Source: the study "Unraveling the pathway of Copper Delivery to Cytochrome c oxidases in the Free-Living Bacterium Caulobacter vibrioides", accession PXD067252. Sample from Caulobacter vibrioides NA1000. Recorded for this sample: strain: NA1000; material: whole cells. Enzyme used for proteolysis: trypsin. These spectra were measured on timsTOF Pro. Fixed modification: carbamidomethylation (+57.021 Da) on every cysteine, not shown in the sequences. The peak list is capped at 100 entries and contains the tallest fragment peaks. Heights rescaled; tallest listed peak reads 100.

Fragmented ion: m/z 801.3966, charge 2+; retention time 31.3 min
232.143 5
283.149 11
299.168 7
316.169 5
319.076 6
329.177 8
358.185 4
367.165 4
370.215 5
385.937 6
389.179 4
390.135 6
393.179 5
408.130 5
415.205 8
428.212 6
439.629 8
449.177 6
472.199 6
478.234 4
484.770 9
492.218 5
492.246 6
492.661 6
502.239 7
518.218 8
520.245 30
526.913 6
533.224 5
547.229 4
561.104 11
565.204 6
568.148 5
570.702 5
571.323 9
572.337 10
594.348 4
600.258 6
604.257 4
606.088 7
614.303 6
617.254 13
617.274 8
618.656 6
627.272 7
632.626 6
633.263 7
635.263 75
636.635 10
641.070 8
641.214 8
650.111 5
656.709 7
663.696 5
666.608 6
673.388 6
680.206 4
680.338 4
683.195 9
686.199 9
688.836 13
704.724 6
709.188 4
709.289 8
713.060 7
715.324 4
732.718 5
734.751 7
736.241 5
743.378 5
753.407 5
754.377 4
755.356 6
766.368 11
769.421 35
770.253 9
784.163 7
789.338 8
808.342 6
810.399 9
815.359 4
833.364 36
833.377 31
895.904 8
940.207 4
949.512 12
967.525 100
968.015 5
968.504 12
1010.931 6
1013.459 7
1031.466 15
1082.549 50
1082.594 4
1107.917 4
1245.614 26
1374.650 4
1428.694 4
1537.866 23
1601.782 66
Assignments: y2 at 232.14; a5 at 492.25; b5-18 at 502.24; b5 at 520.25; y5 at 571.32; y11-18^2+ at 614.30; b6-18 at 617.25; b6 at 635.26; y7 at 769.42; b8-18 at 815.36; b8 at 833.36; y9-18 at 949.51; y9 at 967.53; b10-18 at 1013.46; b10 at 1031.47; y10 at 1082.55; y11 at 1245.61; y12 at 1374.65; precursor at 1601.78
Plausible peptides: {"AGVQ[+0.9840]YDPTPTPEIGR": "98%"}
Modifications: deamidation on Q4; Chemical formula: C70H108N18O25; Monoisotopic mass: 1600.7733 Da; Cleavages seen: 7 of 14; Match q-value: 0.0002; From protein: Long-chain fatty acid transport protein (CCNA_02179, A0A0H3CA13); Location: 345-359; Order taken from the database: A1-V3, P7-T8, P9-T10, P11-I13, G14-R15